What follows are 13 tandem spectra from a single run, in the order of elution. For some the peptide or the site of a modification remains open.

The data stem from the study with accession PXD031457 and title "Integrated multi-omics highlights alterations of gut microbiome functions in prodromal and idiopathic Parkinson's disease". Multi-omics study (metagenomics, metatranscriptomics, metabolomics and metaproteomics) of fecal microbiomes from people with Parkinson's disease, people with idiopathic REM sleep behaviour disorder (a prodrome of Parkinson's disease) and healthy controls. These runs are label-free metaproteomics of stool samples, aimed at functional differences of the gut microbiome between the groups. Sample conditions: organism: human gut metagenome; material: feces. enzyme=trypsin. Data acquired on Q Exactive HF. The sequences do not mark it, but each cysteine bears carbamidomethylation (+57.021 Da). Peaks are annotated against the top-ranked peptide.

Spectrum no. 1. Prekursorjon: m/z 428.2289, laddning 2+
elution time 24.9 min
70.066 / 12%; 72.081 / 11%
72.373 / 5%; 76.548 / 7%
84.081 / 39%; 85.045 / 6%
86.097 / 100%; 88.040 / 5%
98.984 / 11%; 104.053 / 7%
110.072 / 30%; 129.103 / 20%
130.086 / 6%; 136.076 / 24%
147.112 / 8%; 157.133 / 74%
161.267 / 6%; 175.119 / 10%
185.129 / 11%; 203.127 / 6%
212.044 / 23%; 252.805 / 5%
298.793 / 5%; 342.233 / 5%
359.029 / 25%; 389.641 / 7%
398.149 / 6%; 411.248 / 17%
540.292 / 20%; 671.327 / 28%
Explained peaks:
86.097,immonium L/I
157.133,a2
110.072,immonium H
671.327,y5
540.292,y4
411.248,y3
72.081,immonium V
185.129,b2
175.119,y1
104.053,immonium M
398.149,MEH internal
Proposed peptide: AIMEHVR (55%)

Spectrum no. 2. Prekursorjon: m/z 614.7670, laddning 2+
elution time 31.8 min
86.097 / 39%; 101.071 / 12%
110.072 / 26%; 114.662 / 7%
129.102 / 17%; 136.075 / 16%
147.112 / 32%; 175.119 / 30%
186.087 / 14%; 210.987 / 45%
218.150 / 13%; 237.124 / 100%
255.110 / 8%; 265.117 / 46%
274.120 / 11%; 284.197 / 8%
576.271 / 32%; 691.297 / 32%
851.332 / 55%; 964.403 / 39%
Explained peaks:
237.124,a2
851.332,y8
265.117,b2
86.097,immonium L/I
964.403,y9
576.271,y6
691.297,y7
175.119,y1
136.075,immonium Y
274.120,LC internal
Proposed peptide: TYLCDGGTGER (98%)
PTMs: only the fixed ones | Formula: C49H77N15O20S | Precursor error: +0.4 ppm | Share of listed intensity explained: 69% | Stretches of unproven order: T1-Y2, G6-E10

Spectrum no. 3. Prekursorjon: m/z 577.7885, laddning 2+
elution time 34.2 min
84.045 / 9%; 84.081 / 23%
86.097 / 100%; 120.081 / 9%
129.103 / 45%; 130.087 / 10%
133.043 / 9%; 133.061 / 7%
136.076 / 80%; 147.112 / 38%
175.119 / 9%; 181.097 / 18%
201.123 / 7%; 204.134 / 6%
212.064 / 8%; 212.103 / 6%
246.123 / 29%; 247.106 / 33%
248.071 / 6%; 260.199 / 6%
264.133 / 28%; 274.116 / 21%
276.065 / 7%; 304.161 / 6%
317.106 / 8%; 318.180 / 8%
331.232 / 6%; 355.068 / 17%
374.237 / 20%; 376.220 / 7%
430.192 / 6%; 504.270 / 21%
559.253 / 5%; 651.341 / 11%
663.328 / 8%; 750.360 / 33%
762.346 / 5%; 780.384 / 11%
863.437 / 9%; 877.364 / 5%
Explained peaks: none made
Proposed peptide: no reliable match

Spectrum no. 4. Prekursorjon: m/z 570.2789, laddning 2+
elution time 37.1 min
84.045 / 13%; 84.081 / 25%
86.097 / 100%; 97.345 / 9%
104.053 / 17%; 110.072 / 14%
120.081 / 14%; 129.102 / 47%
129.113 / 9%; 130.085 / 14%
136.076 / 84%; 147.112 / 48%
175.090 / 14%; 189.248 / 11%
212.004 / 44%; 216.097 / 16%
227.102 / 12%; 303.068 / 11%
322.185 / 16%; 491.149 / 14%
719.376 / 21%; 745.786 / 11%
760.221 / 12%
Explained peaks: none made
Proposed peptide: no peptide assigned

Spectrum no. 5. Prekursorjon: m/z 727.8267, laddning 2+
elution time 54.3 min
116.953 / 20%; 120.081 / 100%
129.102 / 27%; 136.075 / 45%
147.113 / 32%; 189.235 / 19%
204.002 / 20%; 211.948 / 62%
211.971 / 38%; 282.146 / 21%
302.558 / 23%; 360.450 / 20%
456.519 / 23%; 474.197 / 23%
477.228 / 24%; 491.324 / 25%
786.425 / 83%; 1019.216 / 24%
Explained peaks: none made
Proposed peptide: unassigned

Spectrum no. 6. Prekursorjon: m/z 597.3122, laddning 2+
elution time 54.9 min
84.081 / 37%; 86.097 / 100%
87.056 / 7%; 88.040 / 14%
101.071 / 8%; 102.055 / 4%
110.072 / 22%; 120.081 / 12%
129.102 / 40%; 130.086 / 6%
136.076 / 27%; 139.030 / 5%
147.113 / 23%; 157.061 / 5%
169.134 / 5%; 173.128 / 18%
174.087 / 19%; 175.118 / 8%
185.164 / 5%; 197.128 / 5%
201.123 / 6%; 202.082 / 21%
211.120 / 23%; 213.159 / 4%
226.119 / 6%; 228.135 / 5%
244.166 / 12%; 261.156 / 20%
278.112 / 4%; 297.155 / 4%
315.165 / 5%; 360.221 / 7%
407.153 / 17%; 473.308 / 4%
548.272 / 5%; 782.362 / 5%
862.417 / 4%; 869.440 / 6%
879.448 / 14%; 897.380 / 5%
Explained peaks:
86.097,immonium L/I
129.102,y1-H2O
84.081,immonium K-NH3
136.076,immonium Y
147.113,y1
202.082,b2
261.156,y2
174.087,a2
173.128,SI-CO internal
407.153,NYE internal
879.448,y7
87.056,a1
360.221,y3
201.123,SI internal
130.086,y1-NH3
185.164,LV-CO internal
315.165,b3
228.135,IN internal
102.055,immonium E
473.308,y4
213.159,LV internal
862.417,y7-NH3
297.155,b3-H2O
278.112,NY internal
Proposed peptide: NSINYELVNK (90%)
PTMs: none | Formula: C52H84N14O18 | Precursor error: +0.9 ppm | Share of listed intensity explained: 73% | Stretches of unproven order: N1-S2, N4-E6

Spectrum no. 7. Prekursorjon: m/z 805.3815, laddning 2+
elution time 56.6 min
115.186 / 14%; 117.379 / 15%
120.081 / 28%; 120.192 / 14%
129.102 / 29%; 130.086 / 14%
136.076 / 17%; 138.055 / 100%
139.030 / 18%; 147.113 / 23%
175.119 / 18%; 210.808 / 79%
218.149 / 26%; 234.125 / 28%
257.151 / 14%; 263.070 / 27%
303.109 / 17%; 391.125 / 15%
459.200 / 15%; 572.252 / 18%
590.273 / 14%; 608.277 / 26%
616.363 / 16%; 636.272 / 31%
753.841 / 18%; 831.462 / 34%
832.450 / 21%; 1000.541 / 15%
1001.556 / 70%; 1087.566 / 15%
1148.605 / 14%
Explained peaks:
1001.556,y10
831.462,y8
129.102,y1-H2O
218.149,y2
147.113,y1
616.363,y6
391.125,b4
1148.605,y11
130.086,y1-NH3
Proposed peptide: AM[+15.9949]GDAM[+15.9949]GLSQADVIAK (90%)
PTMs: oxidation on M2 and oxidation on M6 | Formula: C65H112N18O25S2 | Precursor error: -0.2 ppm | Share of listed intensity explained: 30% | Stretches of unproven order: A1-D4, G7-L8, S9-Q10, A11-I14

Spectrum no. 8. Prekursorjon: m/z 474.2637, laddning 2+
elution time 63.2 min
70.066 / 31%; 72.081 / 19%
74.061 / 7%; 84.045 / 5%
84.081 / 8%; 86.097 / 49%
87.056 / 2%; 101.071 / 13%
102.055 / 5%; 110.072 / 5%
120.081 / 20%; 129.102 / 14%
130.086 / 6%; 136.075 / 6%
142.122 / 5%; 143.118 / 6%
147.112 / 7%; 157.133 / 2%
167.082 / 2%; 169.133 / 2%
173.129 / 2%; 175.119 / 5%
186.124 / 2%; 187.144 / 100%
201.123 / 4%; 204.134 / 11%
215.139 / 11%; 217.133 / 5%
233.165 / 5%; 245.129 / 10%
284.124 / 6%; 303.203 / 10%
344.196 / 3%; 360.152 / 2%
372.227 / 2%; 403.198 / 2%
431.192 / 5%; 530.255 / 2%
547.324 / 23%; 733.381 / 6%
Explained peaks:
187.144,a2
86.097,immonium L/I
70.066,immonium P
547.324,y5
120.081,immonium F
72.081,immonium V
129.102,y1-H2O
204.134,y2
215.139,b2
245.129,PF internal
303.203,y3
84.081,immonium K-NH3
74.061,a1
147.112,y1
130.086,y1-NH3
284.124,ADP internal
733.381,y7
217.133,PF-CO internal
431.192,ADPF internal
344.196,PFV internal
186.124,y2-H2O
360.152,DPF internal
Proposed peptide: TIADPFVGK (80%)

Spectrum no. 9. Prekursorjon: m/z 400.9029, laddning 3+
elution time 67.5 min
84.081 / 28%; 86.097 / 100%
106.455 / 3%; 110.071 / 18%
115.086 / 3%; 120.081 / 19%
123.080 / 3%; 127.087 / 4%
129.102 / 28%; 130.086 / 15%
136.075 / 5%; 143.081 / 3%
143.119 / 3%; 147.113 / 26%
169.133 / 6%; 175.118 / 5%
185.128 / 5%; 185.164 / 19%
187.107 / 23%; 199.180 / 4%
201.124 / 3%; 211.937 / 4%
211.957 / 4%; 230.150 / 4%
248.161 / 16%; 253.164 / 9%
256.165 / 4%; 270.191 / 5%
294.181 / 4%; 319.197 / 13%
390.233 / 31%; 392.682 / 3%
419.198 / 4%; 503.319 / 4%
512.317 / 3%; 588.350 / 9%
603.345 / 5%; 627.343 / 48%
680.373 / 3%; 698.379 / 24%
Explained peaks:
86.097,immonium L/I
627.343,b5
390.233,y4
129.102,y1-H2O
84.081,immonium K-NH3
147.113,y1
698.379,b6
187.107,y4-NH3^2
248.161,y2
130.086,y1-NH3
319.197,y3
253.164,b2-NH3
270.191,b2
185.128,AL internal
230.150,y2-H2O
127.087,b2-NH3^2
503.319,y5
256.165,ALA internal
143.081,AA internal
680.373,b6-H2O
115.086,AA-CO internal
512.317,b4
Proposed peptide: LRIEDALAATK (99%)
PTMs: none | Formula: C52H93N15O17 | Precursor error: -0.4 ppm | Share of listed intensity explained: 77% | Stretches of unproven order: L1-R2, I3-E4

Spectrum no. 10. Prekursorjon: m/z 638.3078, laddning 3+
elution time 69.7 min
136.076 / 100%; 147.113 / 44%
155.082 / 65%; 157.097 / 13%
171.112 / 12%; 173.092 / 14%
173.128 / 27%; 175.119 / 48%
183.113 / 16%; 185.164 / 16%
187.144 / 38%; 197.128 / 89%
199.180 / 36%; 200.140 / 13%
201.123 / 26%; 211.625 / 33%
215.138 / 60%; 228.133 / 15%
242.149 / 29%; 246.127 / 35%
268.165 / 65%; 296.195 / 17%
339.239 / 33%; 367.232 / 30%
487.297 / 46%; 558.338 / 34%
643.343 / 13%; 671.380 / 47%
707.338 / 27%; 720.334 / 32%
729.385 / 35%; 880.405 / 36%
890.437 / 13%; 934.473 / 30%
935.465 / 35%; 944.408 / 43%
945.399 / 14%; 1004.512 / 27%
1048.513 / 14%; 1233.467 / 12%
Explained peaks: none made
Proposed peptide: unidentified

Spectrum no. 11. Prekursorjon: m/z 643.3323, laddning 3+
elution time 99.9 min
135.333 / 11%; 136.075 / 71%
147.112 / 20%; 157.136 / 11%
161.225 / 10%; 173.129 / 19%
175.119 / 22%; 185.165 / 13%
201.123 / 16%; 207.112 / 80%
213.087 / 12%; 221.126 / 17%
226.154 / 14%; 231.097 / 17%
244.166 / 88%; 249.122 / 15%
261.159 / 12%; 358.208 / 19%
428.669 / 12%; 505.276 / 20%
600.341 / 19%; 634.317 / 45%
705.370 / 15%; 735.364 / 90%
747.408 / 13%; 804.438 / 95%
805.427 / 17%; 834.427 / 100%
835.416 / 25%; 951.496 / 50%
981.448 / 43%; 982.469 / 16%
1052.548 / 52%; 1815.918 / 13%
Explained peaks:
834.427,y7
735.364,y6
244.166,y2
136.075,immonium Y
634.317,y5
981.448,b8
505.276,y4
147.112,y1
358.208,y3
173.129,VT-CO internal
231.097,TE internal
201.123,VT internal
226.154,y2-H2O
213.087,TE-H2O internal
261.159,FI internal
Proposed peptide: YKGQEVEFIVTEFNPK (99%)
PTMs: none | Formula: C90H134N20O27 | Precursor error: +1.2 ppm | Share of listed intensity explained: 54% | Stretches of unproven order: Y1-F8

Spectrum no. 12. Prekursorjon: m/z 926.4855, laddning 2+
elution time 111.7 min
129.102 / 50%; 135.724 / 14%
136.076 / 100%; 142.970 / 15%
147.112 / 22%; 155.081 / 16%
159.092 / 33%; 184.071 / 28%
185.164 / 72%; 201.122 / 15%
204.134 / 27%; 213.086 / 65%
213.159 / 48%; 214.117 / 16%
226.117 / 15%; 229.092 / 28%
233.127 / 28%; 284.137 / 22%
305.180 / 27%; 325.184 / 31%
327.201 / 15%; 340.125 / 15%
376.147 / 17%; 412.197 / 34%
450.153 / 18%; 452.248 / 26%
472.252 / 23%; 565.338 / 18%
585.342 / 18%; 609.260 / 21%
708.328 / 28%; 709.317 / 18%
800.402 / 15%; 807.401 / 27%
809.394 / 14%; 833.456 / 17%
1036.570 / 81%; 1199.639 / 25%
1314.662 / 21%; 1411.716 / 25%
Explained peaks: none made
Proposed peptide: no reliable match

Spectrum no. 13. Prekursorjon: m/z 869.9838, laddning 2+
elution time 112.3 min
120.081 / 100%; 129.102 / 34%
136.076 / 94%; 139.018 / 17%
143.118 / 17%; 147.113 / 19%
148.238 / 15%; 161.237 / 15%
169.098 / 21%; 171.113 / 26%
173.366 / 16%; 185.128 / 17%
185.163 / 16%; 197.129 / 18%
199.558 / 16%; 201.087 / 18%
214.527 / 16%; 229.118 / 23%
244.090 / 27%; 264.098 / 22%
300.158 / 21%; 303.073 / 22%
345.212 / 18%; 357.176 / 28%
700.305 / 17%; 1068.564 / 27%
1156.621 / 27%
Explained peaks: none made
Proposed peptide: no confident match